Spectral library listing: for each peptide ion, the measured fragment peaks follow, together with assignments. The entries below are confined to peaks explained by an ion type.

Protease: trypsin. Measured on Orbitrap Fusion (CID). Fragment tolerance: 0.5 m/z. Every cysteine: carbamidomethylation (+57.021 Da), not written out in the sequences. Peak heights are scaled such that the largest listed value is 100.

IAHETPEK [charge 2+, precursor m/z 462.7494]
185.1 2 b2
322.2 6 b3
370.8 100 y6++
373.1 3 y3
406.4 28 y7++
451.2 5 b4
453.6 15 precursor-H2O++
474.2 5 y4
552.3 3 b5
603.3 13 y5
604.3 5 y5 M+1
740.4 13 y6
741.3 3 y6 M+1
778.4 6 b7
779.3 2 b7 M+1
Confidence: near certain

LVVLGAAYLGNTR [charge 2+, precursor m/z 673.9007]
312.3 20 b3
390.3 18 y3
447.3 100 y4
553.4 21 b6
560.4 37 y5
561.3 16 y5 M+1
567.9 37 y11++
624.4 47 b7
664.8 67 precursor-H2O++
723.5 51 y6
724.4 15 y6 M+1
787.5 21 b8
865.5 24 y8
900.6 52 b9
901.5 19 b9 M+1
922.5 63 y9
923.6 22 y9 M+1
957.6 18 b10
1035.5 27 y10
1036.6 16 y10 M+1
Confidence: near certain

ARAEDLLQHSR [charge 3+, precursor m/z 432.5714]
175.1 17 y1
262.2 19 y2
320.6 18 y5++
328.7 7 b6++
377.3 84 y6++
385.2 9 b7++
399.2 77 y3
400.2 23 y3 M+1
510.3 13 y4-NH3
527.3 100 y4
528.2 24 y4 M+1
535.1 42 y9++
543.3 76 b5
544.3 16 b5 M+1
640.4 11 y5
656.4 91 b6
657.4 25 b6 M+1
769.5 23 b7
Confidence: near certain

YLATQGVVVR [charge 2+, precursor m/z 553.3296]
249.2 47 a2
274.2 8 y2
277.2 42 b2
348.2 20 b3
373.3 24 y3
406.4 13 y8-H2O++
431.3 6 b4-H2O
449.2 9 b4
472.1 11 y9++
529.4 41 y5
530.3 9 y5 M+1
544.5 96 precursor-H2O++
577.3 12 b5
657.4 24 y6
658.4 8 y6 M+1
715.4 4 b7-H2O
733.4 10 b7
734.5 5 b7 M+1
758.5 40 y7
759.6 11 y7 M+1
829.5 100 y8
830.6 33 y8 M+1
832.4 7 b8
931.6 5 b9
Confidence: near certain

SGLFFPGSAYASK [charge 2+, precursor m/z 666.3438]
258.1 8 b3
377.2 5 a4
387.2 4 b4-H2O
405.2 12 b4
406.4 2 b4 M+1
464.2 2 y9++
468.2 3 y4
524.3 14 a5
534.3 11 b5-H2O
535.4 3 b5-H2O M+1
537.9 3 y10++
552.3 48 b5
553.3 12 b5 M+1
649.3 4 b6
657.6 9 precursor-H2O++
683.4 3 y7
706.3 2 b7
780.5 100 y8
781.5 30 y8 M+1
864.5 2 b9
927.5 33 y9
928.5 18 y9 M+1
1027.4 2 b10
1074.6 13 y10
1075.5 5 y10 M+1
1098.5 2 b11
Confidence: near certain

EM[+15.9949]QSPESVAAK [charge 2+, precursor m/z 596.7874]
218.1 5 y2
259.1 11 b2-H2O
277.1 5 b2
289.2 18 y3
387.1 17 b3-H2O
405.1 2 b3
474.2 60 b4-H2O
475.3 23 y5
476.2 4 y5 M+1
492.2 5 b4
571.3 4 b5-H2O
588.0 32 precursor-H2O++
604.4 4 y6
700.4 8 b6-H2O
701.4 100 y7
702.4 35 y7 M+1
770.4 2 y8-H2O
788.5 30 y8
789.4 10 y8 M+1
916.5 9 y9
917.5 6 y9 M+1
957.4 9 b9-H2O
958.3 2 b9-H2O M+1
1028.5 6 b10-H2O
Confidence: near certain